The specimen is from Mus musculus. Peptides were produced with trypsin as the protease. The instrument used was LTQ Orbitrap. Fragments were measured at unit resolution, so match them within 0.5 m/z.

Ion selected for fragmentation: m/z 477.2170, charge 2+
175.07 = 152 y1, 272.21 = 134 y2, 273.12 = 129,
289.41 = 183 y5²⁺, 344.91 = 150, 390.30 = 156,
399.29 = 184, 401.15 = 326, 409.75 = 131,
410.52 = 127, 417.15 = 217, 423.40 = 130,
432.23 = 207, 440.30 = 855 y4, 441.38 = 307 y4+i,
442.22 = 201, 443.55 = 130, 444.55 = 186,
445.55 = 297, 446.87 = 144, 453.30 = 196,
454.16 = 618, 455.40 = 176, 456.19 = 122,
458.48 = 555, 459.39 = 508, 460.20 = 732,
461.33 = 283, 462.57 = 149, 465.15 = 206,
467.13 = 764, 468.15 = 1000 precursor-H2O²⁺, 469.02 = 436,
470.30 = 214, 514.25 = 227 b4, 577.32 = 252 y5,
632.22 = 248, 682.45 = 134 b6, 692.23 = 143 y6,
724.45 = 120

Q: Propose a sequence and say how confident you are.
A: TC[Carbamidomethyl]DHPAPR
P(correct): 95%

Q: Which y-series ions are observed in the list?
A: y1, y2, y4, y5 and y6.

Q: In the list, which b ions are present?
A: b4 and b6.